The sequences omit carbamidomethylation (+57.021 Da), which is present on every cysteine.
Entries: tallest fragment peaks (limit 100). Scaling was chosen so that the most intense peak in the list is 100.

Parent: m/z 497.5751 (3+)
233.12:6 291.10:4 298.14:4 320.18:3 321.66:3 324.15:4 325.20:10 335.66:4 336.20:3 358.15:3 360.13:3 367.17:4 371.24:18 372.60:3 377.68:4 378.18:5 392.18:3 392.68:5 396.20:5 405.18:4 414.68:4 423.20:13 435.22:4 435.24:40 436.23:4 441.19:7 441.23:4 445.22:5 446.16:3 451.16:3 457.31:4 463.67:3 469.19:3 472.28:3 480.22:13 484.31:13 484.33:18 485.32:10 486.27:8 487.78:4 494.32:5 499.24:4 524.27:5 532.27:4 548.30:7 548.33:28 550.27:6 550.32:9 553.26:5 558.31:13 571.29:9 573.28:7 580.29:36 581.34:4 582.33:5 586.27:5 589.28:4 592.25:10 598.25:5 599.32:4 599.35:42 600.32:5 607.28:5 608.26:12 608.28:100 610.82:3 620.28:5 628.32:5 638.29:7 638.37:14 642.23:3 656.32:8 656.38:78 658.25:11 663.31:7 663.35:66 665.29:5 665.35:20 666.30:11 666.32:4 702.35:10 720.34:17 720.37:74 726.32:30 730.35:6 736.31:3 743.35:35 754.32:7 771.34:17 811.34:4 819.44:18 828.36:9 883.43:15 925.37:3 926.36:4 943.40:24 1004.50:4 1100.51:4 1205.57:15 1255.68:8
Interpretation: GDIHGQYGDLM(ox)RL, confident
Molecular formula: C63H99N19O21S
Calculated monoisotopic mass: 1489.6984 Da
Precursor error: +3.4 ppm
Matched intensity: 60%
Cleavages seen: 8 of 12
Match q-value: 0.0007
Order not fixed by the main ion series: G1-I3, M11-L13
Ions assigned: 608.28 -> b6; 656.38 -> y6-CH4SO; 720.37 -> y6; 663.35 -> y5; 599.35 -> y5-CH4SO; 435.24 -> y3; 580.29 -> a6; 743.35 -> a7; 548.33 -> y4; 943.40 -> b9; 819.44 -> y7-CH4SO; 484.33 -> y4-CH4SO; 371.24 -> y3-CH4SO; 771.34 -> b7; 883.43 -> y7; 1205.57 -> y10; 480.22 -> b5; 423.20 -> b4; 702.35 -> y6-H2O; 828.36 -> b8; 754.32 -> b7-NH3; 811.34 -> b8-NH3; 926.36 -> b9-NH3; 414.68 -> b8++; 925.37 -> b9-H2O

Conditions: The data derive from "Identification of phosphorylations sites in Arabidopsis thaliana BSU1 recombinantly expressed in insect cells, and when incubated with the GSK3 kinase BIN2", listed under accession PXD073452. The sample was obtained from Arabidopsis thaliana. Digestion protease: chymotrypsin.